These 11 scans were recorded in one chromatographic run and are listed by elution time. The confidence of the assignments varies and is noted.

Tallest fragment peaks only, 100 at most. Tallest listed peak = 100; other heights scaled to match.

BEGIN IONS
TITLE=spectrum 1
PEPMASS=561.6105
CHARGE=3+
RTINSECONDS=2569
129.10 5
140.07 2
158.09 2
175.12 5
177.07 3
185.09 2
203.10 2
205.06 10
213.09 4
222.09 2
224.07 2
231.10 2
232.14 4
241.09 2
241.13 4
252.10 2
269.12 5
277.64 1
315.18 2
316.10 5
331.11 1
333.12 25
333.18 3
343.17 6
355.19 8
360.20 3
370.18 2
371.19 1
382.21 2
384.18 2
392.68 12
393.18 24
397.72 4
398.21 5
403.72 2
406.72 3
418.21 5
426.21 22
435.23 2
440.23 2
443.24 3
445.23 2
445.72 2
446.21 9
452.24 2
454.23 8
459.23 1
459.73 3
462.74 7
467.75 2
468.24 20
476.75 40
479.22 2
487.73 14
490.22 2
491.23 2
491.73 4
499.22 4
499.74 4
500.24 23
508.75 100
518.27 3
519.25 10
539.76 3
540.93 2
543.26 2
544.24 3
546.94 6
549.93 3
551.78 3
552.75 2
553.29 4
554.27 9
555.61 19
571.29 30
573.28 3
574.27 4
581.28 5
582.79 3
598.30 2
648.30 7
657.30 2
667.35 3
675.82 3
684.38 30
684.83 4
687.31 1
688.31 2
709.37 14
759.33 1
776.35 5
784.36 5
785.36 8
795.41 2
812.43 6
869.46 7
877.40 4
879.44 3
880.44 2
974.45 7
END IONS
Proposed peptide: TRH[Carbamidomethyl]EKPTQEGETGR, 0.40; else [Carbamidomethyl]-TRHEKPTQEGETGR, 0.30; else something else, 0.30
Precursor neutral mass: 1681.810 Da
Fragment assignments, taking the likeliest candidate:
- y1, 175.12
- y2, 232.14
- y3, 333.18
- y5, 519.25
- y6, 648.30
- y7, 776.35
- y8, 877.40
- y9, 974.45
- y9++, 487.73
- y10++, 551.78
- b3, 452.24
- b4, 581.28
- b5, 709.37
- b5++, 355.19
- b6++, 403.72
- b8++, 518.27
- b9++, 582.79
- b11++, 675.82
- y1-NH3, 158.09
- y3-H2O, 315.18
- y7-NH3, 759.33
- y9-NH3++, 479.22
- y10-NH3++, 543.26
- b2-NH3, 241.13
- b7-H2O++, 445.23
- b9-NH3++, 574.27
- prec-H2O+++, 555.61

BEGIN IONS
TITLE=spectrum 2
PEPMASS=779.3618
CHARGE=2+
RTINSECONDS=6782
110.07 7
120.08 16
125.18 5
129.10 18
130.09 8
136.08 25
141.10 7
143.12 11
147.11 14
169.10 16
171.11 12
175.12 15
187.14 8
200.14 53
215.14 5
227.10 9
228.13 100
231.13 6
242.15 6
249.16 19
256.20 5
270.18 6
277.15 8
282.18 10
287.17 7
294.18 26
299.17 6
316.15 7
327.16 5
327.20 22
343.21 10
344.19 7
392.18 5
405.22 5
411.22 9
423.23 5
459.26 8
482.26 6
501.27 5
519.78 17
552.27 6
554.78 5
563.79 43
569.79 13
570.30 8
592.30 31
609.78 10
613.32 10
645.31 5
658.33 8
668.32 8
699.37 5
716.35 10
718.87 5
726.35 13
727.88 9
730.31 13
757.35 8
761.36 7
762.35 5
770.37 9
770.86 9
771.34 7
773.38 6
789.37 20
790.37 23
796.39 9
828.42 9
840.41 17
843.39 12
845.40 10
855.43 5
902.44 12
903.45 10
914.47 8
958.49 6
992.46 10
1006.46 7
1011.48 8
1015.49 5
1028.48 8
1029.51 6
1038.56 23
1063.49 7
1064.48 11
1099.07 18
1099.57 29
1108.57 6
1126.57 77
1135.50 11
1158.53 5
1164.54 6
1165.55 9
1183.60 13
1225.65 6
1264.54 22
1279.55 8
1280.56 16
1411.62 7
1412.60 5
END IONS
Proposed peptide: [Carbamidomethyl]-TREGNDLYEEFK, 0.35; else TRE[Carbamidomethyl]GNDLYEEFK, 0.10; else TREGND[Carbamidomethyl]LYEEFK, 0.10; else something else, 0.45
Precursor neutral mass: 1556.709 Da
Fragment assignments, taking the likeliest candidate:
- y1, 147.11
- y2, 294.18
- y3, 423.23
- y4, 552.27
- y6, 828.42
- b6, 730.31
- b7, 843.39
- b8, 1006.46
- b9, 1135.50
- b10, 1264.54
- b11, 1411.62
- y1-H2O, 129.10
- y1-NH3, 130.09
- y2-NH3, 277.15
- y3-H2O, 405.22
- prec-H2O++, 770.37
- prec-NH3++, 770.86
- F immonium, 120.08
- Y immonium, 136.08

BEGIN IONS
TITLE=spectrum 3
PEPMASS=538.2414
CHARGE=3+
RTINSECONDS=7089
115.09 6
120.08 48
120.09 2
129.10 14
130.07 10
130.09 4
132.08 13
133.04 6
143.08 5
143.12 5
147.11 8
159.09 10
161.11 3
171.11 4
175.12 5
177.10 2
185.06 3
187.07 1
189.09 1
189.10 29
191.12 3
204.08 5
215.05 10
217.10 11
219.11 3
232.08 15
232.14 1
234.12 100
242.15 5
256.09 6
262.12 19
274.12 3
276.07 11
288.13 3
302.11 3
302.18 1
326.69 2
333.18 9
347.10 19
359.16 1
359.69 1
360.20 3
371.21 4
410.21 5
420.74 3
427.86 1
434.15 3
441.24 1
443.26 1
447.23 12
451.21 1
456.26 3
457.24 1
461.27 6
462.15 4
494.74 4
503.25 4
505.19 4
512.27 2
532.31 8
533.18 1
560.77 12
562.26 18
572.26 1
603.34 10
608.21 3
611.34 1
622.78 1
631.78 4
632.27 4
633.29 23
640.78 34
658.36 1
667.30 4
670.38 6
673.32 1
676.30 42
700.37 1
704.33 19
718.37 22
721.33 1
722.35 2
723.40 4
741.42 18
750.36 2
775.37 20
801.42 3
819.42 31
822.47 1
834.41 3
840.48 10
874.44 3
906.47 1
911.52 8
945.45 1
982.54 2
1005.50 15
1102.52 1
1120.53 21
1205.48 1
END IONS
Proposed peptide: [Carbamidomethyl]-GFAC[Carbamidomethyl]DWTDAAKGEK, 0.65; else something else, 0.35
Precursor neutral mass: 1611.702 Da
Fragment assignments:
- y1, 147.11
- y4, 461.27
- y5, 532.31
- y6, 603.34
- y6++, 302.18
- y7, 718.37
- y7++, 359.69
- y8, 819.42
- y8++, 410.21
- y9, 1005.50
- y9++, 503.25
- y10, 1120.53
- y10++, 560.77
- y12++, 676.30
- y12+++, 451.21
- b2, 262.12
- b5, 608.21
- y1-H2O, 129.10
- y1-NH3, 130.09
- y4-H2O, 443.26
- y7-H2O, 700.37
- y8-H2O, 801.42
- y9-NH3++, 494.74
- y10-H2O, 1102.52
- y11-NH3++, 632.27
- y12-H2O++, 667.30
- a2, 234.12
- internal AA-CO, 115.09
- internal AA, 143.08
- internal DA, 187.07
- internal FA-CO, 191.12
- internal AC[Carbamidomethyl]-CO, 204.08
- internal FA, 219.11
- internal AC[Carbamidomethyl], 232.08
- internal DW-CO, 274.12
- internal C[Carbamidomethyl]D, 276.07
- internal WT, 288.13
- internal DW, 302.11
- internal AC[Carbamidomethyl]D, 347.10
- internal TDAA, 359.16
- internal C[Carbamidomethyl]DW, 462.15
- F immonium, 120.08
- C(cam) immonium, 133.04
- W immonium, 159.09

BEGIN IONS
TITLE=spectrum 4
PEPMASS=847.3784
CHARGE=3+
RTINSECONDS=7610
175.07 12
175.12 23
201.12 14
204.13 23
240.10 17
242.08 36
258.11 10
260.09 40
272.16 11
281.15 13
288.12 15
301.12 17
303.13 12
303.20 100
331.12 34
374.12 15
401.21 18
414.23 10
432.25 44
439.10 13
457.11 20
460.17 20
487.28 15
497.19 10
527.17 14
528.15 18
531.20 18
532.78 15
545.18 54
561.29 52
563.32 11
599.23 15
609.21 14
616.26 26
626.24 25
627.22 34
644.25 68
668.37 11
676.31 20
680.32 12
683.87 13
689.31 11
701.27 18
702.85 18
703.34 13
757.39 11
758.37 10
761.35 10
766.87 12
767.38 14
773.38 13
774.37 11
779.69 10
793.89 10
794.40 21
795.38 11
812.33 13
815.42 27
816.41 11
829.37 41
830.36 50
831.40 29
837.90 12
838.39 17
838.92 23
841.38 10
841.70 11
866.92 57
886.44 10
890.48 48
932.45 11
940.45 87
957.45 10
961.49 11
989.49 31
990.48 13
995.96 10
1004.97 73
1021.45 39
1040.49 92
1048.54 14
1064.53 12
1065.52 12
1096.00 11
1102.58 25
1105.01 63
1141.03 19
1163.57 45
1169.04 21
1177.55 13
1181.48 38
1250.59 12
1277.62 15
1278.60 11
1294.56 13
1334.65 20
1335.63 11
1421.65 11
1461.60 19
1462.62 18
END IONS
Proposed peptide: DSGAEAEFAEQSSESK[Carboxymethyl]EHAGLFR, 0.35; else something else, 0.65
Precursor neutral mass: 2539.113 Da
Fragment assignments:
- y1, 175.12
- y5, 563.32
- y9, 1102.58
- y12++, 703.34
- y13++, 767.38
- y20++, 1141.03
- b3, 260.09
- b4, 331.12
- b5, 460.17
- b6, 531.20
- y13-H2O++, 758.37
- b3-H2O, 242.08
- a2, 175.07
- a4, 303.13
- prec-H2O+++, 841.38
- prec-NH3+++, 841.70

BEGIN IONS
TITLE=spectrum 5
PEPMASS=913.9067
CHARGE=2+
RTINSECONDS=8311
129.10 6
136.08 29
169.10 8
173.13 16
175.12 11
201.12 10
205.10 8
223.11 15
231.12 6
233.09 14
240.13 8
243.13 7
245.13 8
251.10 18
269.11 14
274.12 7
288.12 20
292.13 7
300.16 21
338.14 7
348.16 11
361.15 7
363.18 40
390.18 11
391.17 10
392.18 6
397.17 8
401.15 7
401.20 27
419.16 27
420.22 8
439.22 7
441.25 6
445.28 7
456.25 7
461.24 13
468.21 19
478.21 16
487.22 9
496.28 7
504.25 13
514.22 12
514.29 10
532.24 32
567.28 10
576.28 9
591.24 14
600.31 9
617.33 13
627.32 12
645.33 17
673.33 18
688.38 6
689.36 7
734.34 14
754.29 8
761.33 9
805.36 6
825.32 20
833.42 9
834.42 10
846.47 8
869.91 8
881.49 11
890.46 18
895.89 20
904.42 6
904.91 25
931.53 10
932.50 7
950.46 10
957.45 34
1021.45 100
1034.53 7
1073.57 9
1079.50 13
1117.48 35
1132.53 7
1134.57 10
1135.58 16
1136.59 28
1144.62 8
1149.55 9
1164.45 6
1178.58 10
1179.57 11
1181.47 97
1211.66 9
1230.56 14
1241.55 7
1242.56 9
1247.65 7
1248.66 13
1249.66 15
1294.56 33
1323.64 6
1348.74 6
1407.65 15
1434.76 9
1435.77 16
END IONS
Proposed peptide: MTGELIC[Carbamidomethyl]PVAM[Oxidation]EN[Deamidated]GMR picked at isotope +1, 0.60; else something else, 0.40
Precursor neutral mass: 1825.799 Da (M+1 peak)
Fragment assignments:
- y1, 175.12
- y3, 363.18
- y4, 478.21
- y6, 754.29
- y7, 825.32
- y9, 1021.45
- y10, 1181.47
- y10++, 591.24
- y11, 1294.56
- y12, 1407.65
- b2, 233.09
- b4, 419.16
- b5, 532.24
- b6, 645.33
- b7, 805.36
- y9-CH4SO, 957.45
- y10-CH4SO, 1117.48
- y10-NH3, 1164.45
- y11-CH4SO, 1230.56
- b4-H2O, 401.15
- b6-H2O, 627.32
- a2, 205.10
- a4, 391.17
- a5, 504.25
- a6, 617.33
- internal TGE, 288.12
- internal GEL, 300.16
- internal TGEL, 401.20

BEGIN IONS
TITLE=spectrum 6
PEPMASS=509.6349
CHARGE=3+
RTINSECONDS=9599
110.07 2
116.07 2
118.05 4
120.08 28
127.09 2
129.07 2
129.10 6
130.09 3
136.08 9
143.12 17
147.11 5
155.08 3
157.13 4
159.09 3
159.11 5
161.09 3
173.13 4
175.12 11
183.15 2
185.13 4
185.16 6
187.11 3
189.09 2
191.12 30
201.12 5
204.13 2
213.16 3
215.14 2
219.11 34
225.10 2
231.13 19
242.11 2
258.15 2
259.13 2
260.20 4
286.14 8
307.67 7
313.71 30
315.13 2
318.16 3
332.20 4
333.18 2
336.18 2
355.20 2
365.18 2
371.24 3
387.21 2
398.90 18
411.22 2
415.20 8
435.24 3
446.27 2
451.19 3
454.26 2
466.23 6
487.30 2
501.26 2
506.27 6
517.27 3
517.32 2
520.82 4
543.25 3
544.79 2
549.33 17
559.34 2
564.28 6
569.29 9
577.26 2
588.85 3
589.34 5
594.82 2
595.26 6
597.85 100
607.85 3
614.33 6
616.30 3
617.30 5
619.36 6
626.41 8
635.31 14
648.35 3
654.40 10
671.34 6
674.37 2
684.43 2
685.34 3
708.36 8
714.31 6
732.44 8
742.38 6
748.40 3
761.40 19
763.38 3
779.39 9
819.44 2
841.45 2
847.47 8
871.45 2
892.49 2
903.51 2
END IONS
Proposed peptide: LVSTLGLVAGPGGIDR picked at isotope +2, 0.85; else something else, 0.15
Modified residues: none
Elemental formula: C67H117N19O21
Calculated monoisotopic mass: 1523.8671 Da
Share of listed intensity explained: 8%
Cleavages seen: 7 of 15
Precursor neutral mass: 1525.883 Da (M+2 peak)
Fragment assignments:
- y1, 175.12
- y5, 517.27
- y6, 614.33
- y6++, 307.67
- y7, 671.34
- y7++, 336.18
- y8, 742.38
- y9, 841.45
- b2, 213.16
- b7, 684.43
- y14-NH3++, 648.35
- a2, 185.16

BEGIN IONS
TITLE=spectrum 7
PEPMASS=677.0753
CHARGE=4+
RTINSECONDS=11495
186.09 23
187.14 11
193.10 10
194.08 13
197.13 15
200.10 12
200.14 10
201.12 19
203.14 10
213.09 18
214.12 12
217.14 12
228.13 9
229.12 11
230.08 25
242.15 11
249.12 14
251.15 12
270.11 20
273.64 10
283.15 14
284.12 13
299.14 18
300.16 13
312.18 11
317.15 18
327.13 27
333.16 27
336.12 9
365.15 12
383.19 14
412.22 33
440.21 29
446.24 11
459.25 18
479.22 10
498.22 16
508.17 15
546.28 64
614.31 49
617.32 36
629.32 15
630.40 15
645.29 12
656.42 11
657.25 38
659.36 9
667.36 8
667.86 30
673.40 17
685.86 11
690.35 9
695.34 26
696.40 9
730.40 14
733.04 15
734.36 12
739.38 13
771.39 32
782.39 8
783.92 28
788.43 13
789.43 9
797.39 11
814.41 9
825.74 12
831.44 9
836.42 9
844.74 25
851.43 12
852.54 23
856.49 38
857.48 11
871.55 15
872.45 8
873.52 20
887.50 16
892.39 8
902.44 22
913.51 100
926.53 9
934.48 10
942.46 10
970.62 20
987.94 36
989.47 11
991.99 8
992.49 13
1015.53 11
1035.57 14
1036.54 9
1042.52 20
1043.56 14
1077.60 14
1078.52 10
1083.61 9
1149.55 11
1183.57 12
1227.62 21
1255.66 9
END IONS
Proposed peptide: DGGYDITDFKDIHPDLGDLASFHR picked at isotope +1, 0.99
Modified residues: none
Elemental formula: C120H174N32O40
Calculated monoisotopic mass: 2703.2565 Da
Share of listed intensity explained: 33%
Cleavages seen: 16 of 23
Precursor neutral mass: 2704.272 Da (M+1 peak)
Fragment assignments:
- y2, 312.18
- y3, 459.25
- y4, 546.28
- y4++, 273.64
- y5, 617.32
- y6, 730.40
- y8, 902.44
- y9, 1015.53
- y11, 1227.62
- y11++, 614.31
- y13++, 739.38
- y16++, 934.48
- y17++, 991.99
- y18++, 1042.52
- y18+++, 695.34
- y19+++, 733.04
- y20+++, 771.39
- y21+++, 825.74
- y22+++, 844.74
- b3, 230.08
- b5, 508.17
- b18++, 987.94
- y5-H2O++, 300.16
- internal GYD, 336.12
- internal PDLG, 383.19
- internal PDLGD, 498.22
- y17++ isotope, 992.49

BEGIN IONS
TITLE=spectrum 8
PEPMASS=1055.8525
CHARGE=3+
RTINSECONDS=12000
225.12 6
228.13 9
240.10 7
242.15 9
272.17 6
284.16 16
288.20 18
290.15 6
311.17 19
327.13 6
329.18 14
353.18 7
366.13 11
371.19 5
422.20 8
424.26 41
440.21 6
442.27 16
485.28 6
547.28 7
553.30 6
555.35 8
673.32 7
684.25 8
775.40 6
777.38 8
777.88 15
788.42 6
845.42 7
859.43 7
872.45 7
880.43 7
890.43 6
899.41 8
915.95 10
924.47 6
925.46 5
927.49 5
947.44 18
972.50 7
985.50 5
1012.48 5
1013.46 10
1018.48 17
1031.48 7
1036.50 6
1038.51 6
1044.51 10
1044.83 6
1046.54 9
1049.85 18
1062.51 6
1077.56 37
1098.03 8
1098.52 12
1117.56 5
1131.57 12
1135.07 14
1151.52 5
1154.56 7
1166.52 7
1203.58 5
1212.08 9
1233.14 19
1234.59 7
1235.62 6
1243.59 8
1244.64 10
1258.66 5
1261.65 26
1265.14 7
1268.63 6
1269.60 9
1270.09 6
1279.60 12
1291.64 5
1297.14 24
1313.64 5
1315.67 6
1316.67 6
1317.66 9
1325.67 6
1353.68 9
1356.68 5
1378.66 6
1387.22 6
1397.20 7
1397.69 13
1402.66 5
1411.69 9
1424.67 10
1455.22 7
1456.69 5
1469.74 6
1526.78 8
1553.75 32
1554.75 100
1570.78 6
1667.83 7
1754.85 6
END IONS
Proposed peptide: ELQSLGLDIAVYTDEGKEVDLM[Oxidation]QDVNPR picked at isotope +2, 0.90
Modified residues: oxidation on M22
Elemental formula: C135H219N35O50S
Calculated monoisotopic mass: 3162.5391 Da
Share of listed intensity explained: 14%
Cleavages seen: 10 of 27
Precursor neutral mass: 3164.536 Da (M+2 peak)
Fragment assignments:
- y2, 272.17
- y4, 485.28
- y18++, 1062.51
- y19++, 1098.03
- y20++, 1154.56
- y21++, 1212.08
- y22++, 1268.63
- y23++, 1297.14
- y24++, 1353.68
- y25++, 1397.20
- b3, 371.19
- y11-H2O, 1313.64
- y21-NH3++, 1203.58
- y23-CH4SO++, 1265.14
- b2-H2O, 225.12
- b3-H2O, 353.18
- b4-H2O, 440.21
- b5-H2O, 553.30
- b18-H2O++, 972.50

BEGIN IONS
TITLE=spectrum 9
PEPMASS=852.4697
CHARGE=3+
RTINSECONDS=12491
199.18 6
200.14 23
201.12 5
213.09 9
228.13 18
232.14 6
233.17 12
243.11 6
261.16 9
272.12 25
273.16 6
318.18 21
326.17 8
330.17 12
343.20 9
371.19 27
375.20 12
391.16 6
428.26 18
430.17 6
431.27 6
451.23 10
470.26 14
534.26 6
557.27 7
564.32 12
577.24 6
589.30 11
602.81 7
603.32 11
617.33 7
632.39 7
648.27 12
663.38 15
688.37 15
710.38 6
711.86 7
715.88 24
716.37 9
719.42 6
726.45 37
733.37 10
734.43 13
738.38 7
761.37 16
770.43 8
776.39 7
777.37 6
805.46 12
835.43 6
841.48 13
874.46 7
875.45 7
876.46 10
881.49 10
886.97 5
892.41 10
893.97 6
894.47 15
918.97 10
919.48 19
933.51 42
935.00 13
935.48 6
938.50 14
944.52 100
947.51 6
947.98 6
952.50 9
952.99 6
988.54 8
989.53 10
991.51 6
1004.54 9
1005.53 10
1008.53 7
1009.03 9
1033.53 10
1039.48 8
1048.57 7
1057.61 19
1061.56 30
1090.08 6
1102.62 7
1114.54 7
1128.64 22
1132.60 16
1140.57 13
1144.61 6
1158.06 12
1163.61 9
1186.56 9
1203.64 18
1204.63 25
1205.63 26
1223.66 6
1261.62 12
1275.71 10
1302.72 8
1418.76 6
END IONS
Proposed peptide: GDVVVFAPPQQLVAAGYDPNAALIK picked at isotope +2, 0.99
Modified residues: none
Elemental formula: C118H185N29O34
Calculated monoisotopic mass: 2552.3639 Da
Share of listed intensity explained: 26%
Cleavages seen: 11 of 24
Precursor neutral mass: 2554.387 Da (M+2 peak)
Fragment assignments:
- y7, 726.45
- y8, 841.48
- y9, 1004.54
- y10, 1061.56
- y11, 1132.60
- y12, 1203.64
- y18++, 933.51
- b3, 272.12
- b4, 371.19
- b5, 470.26
- b6, 617.33
- b7, 688.37
- a4, 343.20
- internal VFA, 318.18
- internal PPQQ, 451.23
- internal PPQQL, 564.32
- internal PPQQLV, 663.38

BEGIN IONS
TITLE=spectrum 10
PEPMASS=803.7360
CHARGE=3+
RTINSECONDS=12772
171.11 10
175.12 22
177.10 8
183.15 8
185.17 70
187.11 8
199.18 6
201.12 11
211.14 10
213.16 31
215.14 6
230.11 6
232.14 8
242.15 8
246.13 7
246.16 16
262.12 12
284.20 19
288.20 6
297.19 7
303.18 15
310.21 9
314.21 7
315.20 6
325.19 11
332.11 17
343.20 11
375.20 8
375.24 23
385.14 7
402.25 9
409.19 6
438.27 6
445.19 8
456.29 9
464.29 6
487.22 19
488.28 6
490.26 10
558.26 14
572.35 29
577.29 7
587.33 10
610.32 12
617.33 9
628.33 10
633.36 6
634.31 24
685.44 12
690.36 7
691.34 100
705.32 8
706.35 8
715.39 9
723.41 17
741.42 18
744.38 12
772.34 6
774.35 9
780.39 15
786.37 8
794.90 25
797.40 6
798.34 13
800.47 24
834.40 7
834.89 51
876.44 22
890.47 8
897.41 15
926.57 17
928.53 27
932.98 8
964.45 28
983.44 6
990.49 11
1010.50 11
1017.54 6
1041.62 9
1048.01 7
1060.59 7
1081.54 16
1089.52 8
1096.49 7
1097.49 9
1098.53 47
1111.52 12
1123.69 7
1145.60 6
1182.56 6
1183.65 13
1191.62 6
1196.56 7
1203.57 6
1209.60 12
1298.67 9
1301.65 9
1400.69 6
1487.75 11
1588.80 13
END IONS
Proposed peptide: AGTIIGDLPPYEAFC[Carbamidomethyl]IGGSN[Deamidated]SIR, 0.99
Modified residues: carbamidomethylation on C15 and deamidation on N20
Elemental formula: C106H165N27O35S
Calculated monoisotopic mass: 2408.1682 Da
Share of listed intensity explained: 36%
Cleavages seen: 16 of 22
Precursor neutral mass: 2408.186 Da
Fragment assignments:
- y1, 175.12
- y2, 288.20
- y3, 375.24
- y4, 490.26
- y5, 577.29
- y6, 634.31
- y7, 691.34
- y9, 964.45
- y10, 1111.52
- y11, 1182.56
- y14++, 786.37
- y15++, 834.89
- b3, 230.11
- b4, 343.20
- b5, 456.29
- b7, 628.33
- b8, 741.42
- b13, 1298.67
- y20-H2O++, 1081.54
- b4-H2O, 325.19
- b5-H2O, 438.27
- b7-H2O, 610.32
- b8-H2O, 723.41
- a4, 315.20
- internal IIG, 284.20
- internal PPYE, 487.22
- internal PPYEA, 558.26

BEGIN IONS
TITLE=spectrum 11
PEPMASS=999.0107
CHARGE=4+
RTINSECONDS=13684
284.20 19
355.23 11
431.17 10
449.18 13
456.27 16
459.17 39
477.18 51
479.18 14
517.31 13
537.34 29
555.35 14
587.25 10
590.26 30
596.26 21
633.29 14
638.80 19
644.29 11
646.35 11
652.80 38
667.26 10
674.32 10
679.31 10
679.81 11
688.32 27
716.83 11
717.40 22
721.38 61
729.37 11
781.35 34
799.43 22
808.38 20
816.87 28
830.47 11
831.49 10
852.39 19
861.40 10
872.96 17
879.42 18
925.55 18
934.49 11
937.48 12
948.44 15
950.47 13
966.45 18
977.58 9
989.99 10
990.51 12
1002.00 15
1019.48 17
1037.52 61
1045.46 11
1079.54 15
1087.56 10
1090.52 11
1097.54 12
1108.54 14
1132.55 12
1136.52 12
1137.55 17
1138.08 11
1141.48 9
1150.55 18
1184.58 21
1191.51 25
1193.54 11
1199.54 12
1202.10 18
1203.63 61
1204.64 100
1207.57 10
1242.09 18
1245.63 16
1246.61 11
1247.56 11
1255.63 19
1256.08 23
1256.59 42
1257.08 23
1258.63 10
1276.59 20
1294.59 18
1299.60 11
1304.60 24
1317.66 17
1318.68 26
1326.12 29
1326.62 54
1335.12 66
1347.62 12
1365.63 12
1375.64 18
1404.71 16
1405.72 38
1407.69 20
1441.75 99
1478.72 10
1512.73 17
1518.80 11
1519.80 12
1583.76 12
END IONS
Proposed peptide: GIIATVTQTLDM[Oxidation]NTIETVAEEFGVPVLQDDVEEAAKK picked at isotope +2, 0.80; else GIIATVTQTLDM[Oxidation]N[Deamidated]TIETVAEEFGVPVLQDDVEEAAKK picked at isotope +1, 0.05; else something else, 0.15
Precursor neutral mass: 3992.014 Da (M+2 peak)
Fragment assignments, taking the likeliest candidate:
- y10, 1132.55
- y11, 1245.63
- y13, 1441.75
- y13++, 721.38
- y15++, 799.43
- y16++, 872.96
- y17++, 937.48
- y18++, 1002.00
- y19++, 1037.52
- y22++, 1202.10
- y23++, 1258.63
- b3, 284.20
- b4, 355.23
- b5, 456.27
- b6, 555.35
- b6-H2O, 537.34
- internal DDVE, 459.17

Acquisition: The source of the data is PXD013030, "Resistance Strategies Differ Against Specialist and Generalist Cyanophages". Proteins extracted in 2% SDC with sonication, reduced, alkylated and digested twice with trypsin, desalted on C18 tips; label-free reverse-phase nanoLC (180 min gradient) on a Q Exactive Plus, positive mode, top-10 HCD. Recorded for this sample: organism: Synechococcus; treatment: cyanophage infection. The digest was prepared with trypsin. Fragmentation was done with HCD.